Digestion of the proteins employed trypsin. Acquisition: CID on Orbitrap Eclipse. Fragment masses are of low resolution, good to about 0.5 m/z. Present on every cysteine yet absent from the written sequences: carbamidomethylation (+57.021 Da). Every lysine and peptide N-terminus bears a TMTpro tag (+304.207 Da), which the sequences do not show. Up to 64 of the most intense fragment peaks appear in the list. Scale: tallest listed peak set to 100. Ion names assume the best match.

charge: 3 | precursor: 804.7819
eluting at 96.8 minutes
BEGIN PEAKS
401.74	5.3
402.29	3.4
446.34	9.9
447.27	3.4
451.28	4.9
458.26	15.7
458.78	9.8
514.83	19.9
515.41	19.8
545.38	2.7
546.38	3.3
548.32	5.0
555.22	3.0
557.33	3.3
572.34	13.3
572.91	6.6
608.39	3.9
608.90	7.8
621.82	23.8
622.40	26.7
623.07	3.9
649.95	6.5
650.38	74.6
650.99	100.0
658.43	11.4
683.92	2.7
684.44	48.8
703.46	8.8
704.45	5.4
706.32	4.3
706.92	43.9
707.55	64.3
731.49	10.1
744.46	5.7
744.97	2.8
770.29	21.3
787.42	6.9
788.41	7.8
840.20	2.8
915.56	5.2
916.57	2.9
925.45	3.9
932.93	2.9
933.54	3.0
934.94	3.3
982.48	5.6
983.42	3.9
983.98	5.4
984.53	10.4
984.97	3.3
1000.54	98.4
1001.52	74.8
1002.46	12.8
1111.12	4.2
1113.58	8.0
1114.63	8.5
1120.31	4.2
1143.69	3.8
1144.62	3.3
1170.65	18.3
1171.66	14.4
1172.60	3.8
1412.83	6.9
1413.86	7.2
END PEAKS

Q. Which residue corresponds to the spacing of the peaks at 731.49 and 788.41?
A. A residue mass of 57.02, that of glycine (G), matches the observed gap of 56.92.

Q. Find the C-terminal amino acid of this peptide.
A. Arginine, written R.

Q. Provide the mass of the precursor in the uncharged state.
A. 2411.324 Da; that is (m/z − 1.00728) times 3.

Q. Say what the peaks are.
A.
  446.34 y4
  545.38 y5 +V
  731.49 y7 +DA
  788.41 y8 +G
  1000.54 y10 +PD
  1113.58 y11 +L
  557.33 y11++
  1170.65 y12 +G
  703.46 b4
  915.56 b6 +VL
  458.26 b6++
  514.83 b7++ +L
  1143.69 b8 +D
  572.34 b8++
  621.82 b9++ +V
  650.38 b10++ +G
  1412.83 b11 +L
  706.92 b11++
  984.53 b17++
  683.92 y14-H2O++
  447.27 y4 isotope
  916.57 b6 isotope
  1001.52 y10 isotope
  1144.62 b8 isotope
  1171.66 y12 isotope
  1413.86 b11 isotope

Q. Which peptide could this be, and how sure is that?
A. SPDVVLLDVGLPDGDAVGTLR
How sure: 0.99

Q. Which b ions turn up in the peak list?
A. b4, b6, b7, b8, b9, b10, b11 and b17.

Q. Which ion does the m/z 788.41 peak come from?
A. The peak at m/z 788.41 belongs to y8, i.e. the last 8 residues (GDAVGTLR), charge 1+.

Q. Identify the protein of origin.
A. Putative two-component system response regulator (KY5_6664, A0A291QJD3), residues 51 to 71.

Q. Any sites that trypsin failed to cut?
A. The peptide contains none.